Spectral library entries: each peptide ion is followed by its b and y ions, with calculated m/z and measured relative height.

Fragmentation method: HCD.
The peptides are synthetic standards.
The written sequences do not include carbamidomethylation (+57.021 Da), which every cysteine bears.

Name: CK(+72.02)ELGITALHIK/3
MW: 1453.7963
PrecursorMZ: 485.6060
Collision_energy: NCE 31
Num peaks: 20
147.113 477 y1
199.132 3 y3(2+)
255.674 32 y4(2+)
260.197 126 y2
291.192 87 y5(2+)
330.655 8 b5(2+)
341.716 406 y6(2+)
397.256 286 y3
398.258 102 y7(2+)
426.769 13 y8(2+)
483.311 35 y9(2+)
510.340 454 y4
529.781 14 b9(2+)
547.832 7 y10(2+)
581.377 524 y5
654.853 4 b11(2+)
660.302 175 b5
682.425 999 y6
795.509 31 y7
852.530 46 y8

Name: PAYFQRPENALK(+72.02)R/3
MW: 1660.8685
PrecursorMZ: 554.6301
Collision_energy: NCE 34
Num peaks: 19
169.097 233 b2
175.119 95 y1
332.160 49 b3
375.235 15 y2
382.198 5 b6(2+)
450.251 14 y7(2+)
488.319 16 y3
528.301 38 y8(2+)
552.267 4 b9(2+)
559.356 19 y4
592.331 122 y9(2+)
665.865 337 y10(2+)
673.399 50 y5
747.397 940 y11(2+)
763.389 4 b6
782.915 999 y12(2+)
802.442 7 y6
899.495 185 y7
1174.564 4 b10

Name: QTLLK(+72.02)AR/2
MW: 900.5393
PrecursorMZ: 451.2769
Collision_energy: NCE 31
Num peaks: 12
175.119 66 y1
230.114 999 b2
246.156 87 y2
336.724 12 y5(2+)
343.198 162 b3
446.272 157 y3
456.282 9 b4
559.356 140 y4
656.398 34 b5
672.440 110 y5
727.435 4 b6
773.488 25 y6

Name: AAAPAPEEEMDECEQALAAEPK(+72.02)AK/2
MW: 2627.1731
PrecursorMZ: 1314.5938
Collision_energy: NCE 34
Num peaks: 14
143.081 70 b2
147.113 26 y1
214.119 68 b3
218.150 58 y2
311.171 110 b4
382.208 56 b5
418.266 114 y3
515.319 999 y4
644.361 121 y5
715.398 171 y6
786.436 198 y7
899.520 67 y8
970.557 76 y9
1227.658 56 y11

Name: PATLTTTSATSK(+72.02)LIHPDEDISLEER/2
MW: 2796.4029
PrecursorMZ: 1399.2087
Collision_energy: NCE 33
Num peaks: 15
169.097 450 b2
175.119 565 y1
270.145 844 b3
304.162 369 y2
433.204 90 y3
484.277 193 b5
546.288 115 y4
633.320 107 y5
746.404 801 y6
904.475 273 b17(2+)
990.474 392 y8
1105.501 102 y9
1202.554 999 y10
1339.612 474 y11
1565.781 98 y13

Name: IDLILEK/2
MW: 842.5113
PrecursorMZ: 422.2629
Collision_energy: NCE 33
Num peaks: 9
147.113 653 y1
229.118 999 b2
276.155 569 y2
342.202 805 b3
389.239 761 y3
455.286 146 b4
502.324 456 y4
615.408 446 y5
730.435 715 y6

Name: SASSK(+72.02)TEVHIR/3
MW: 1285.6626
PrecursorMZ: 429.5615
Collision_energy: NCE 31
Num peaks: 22
159.076 999 b2
175.119 420 y1
213.135 73 y3(2+)
246.108 43 b3
262.669 95 y4(2+)
267.132 16 b5(2+)
288.203 257 y2
327.190 10 y5(2+)
377.714 147 y6(2+)
425.262 462 y3
477.772 482 y7(2+)
500.241 19 b9(2+)
521.288 261 y8(2+)
524.330 335 y4
564.804 672 y9(2+)
600.323 56 y10(2+)
634.304 3 b6
653.373 386 y5
754.421 785 y6
763.347 2 b7
954.537 172 y7
1041.569 35 y8

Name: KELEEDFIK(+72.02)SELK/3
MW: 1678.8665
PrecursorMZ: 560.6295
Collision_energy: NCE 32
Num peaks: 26
147.113 236 y1
238.639 5 y4(2+)
258.145 39 b2
260.197 219 y2
315.161 18 b5(2+)
338.697 127 y5(2+)
371.229 113 b3
372.674 3 b6(2+)
389.239 40 y3
395.239 87 y6(2+)
468.774 23 y7(2+)
476.271 418 y4
500.271 89 b4
526.287 5 y8(2+)
602.808 4 b9(2+)
629.314 74 b5
676.388 999 y5
744.341 433 b6
767.388 5 b12(2+)
789.472 275 y6
891.409 382 b7
936.540 45 y7
1004.494 74 b8
1051.567 10 y8
1180.610 7 y9
1204.610 6 b9

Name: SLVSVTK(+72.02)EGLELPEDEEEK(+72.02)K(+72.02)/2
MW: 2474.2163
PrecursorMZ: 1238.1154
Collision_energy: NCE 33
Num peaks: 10
201.123 232 b2
300.192 122 b3
387.224 162 b4
806.378 128 y5
921.405 232 y6
1147.500 999 y8
1260.584 242 y9
1389.627 97 y10
1559.732 312 y12
1688.775 168 y13

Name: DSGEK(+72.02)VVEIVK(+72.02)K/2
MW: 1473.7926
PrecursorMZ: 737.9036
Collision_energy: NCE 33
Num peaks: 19
147.113 206 y1
203.066 88 b2
260.088 82 b3
347.229 765 y2
389.130 150 b4
446.297 450 y3
543.842 50 y8(2+)
559.381 299 y4
589.246 281 b5
688.315 157 b6
688.424 463 y5
787.383 26 b7
787.492 999 y6
886.561 765 y7
916.426 38 b8
1029.510 26 b9
1086.677 420 y8
1215.719 23 y9
1272.741 73 y10

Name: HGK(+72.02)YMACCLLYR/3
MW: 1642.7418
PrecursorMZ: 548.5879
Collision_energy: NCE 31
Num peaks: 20
169.595 3 y2(2+)
175.119 531 y1
195.088 106 b2
198.106 51 b3(2+)
226.137 27 y3(2+)
279.637 226 b4(2+)
282.679 12 y4(2+)
338.182 573 y2
345.157 234 b5(2+)
380.676 303 b6(2+)
395.204 367 b3
451.266 879 y3
478.228 78 y7(2+)
558.267 999 b4
564.350 715 y4
689.308 629 b5
753.849 1 y11(2+)
760.345 685 b6
884.412 1 y6
920.375 2 b7

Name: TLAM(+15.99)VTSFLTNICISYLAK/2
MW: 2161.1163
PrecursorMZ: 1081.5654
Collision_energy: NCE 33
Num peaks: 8
147.113 144 y1
215.139 139 b2
218.150 194 y2
286.176 166 b3
331.234 129 y3
433.212 999 b4
494.297 238 y4
532.280 817 b5